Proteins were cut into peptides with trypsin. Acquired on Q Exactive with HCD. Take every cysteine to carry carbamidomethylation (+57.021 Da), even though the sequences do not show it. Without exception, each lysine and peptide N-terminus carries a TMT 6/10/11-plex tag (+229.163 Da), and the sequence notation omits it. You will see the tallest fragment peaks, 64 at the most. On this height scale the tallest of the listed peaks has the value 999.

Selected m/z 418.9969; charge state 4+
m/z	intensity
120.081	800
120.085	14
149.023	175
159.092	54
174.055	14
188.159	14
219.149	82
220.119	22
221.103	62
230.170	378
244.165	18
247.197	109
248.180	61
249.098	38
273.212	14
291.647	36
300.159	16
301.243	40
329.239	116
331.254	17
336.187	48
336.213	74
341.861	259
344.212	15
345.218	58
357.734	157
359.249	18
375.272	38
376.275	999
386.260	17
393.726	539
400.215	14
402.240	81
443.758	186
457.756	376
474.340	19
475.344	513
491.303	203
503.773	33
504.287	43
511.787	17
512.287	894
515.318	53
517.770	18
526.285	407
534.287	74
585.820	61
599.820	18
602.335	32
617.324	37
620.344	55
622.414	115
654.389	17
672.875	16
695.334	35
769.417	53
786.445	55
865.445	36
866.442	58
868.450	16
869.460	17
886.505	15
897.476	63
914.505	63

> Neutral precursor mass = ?
1671.958 Da, calculated as (m/z − 1.00728) × 4.

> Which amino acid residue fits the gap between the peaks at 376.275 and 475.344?
Difference 99.069, in line with valine (V) (residue mass 99.068).

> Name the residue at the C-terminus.
Lysine, written K.

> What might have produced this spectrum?
VWRDQHFVK [firm]

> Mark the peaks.
120.081,immonium F
159.092,immonium W
230.170,whole tag
301.243,a1
329.239,b1
336.213,b3(2+)
359.249,y1-NH3
376.275,y1
393.726,b4(2+)
400.215,b7(3+)
457.756,b5(2+)
475.344,y2
515.318,b2
517.770,b6-NH3(2+)
526.285,b6(2+)
599.820,b7(2+)
622.414,y3
654.389,b3-NH3
672.875,y8(2+)
769.417,b4-NH3
786.445,b4
886.505,a5
897.476,b5-NH3
914.505,b5

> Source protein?
Transferrin receptor protein 1 (TFRC, P02786), residues 181 to 189.

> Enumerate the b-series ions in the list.
b1, b2, b3, b4, b5, b6 and b7.

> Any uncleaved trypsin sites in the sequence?
Uncut after R3; total 1.

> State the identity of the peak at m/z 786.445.
Identity of m/z 786.445: b4 - the first 4 residues (VWRD), charge 1+.